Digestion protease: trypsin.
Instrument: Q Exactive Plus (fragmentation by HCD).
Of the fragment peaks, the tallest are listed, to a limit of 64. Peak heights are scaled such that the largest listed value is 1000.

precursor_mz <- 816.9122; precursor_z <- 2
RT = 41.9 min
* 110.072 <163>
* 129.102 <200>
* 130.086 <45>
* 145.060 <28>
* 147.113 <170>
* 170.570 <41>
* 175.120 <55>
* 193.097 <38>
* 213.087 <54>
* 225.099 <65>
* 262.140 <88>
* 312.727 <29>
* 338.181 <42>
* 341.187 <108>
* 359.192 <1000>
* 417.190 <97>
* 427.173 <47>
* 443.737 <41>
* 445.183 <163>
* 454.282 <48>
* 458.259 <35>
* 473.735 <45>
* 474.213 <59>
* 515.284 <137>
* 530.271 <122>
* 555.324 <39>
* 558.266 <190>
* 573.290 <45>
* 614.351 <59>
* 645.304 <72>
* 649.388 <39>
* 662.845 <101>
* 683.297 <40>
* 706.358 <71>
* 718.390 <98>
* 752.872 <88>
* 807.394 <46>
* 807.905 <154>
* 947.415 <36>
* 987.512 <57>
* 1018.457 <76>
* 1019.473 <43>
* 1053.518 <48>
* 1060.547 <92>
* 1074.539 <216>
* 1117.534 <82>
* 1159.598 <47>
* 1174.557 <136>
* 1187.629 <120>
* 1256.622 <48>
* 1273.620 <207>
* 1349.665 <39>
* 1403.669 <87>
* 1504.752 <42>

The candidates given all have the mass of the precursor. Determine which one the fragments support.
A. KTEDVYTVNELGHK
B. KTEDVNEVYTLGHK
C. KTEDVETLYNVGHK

B.

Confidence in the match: 99%
Peak annotations: 110.072 = imm H, 129.102 = y1-H2O, 130.086 = y1-NH3, 147.113 = y1, 341.187 = y3, 359.192 = b3, 454.282 = y4, 474.213 = b4, 555.324 = y5, 573.290 = b5, 718.390 = y6, 752.872 = y13++, 807.905 = parent-H2O++, 1060.547 = y9, 1159.598 = y10, 1256.622 = y11-H2O, 1349.665 = b12, 1403.669 = y12, 1504.752 = y13
Looks chimeric with: GYSHLSSSQAVGVPDK, charge 2, m/z 816.40; its peaks: 262.140 = y2, 445.183 = b4, 458.259 = y4, 515.284 = y5, 558.266 = b5, 614.351 = y6, 645.304 = b6, 987.512 = y10, 1018.457 = b10, 1074.539 = y11, 1117.534 = b11, 1174.557 = b12, 1187.629 = y12, 1273.620 = b13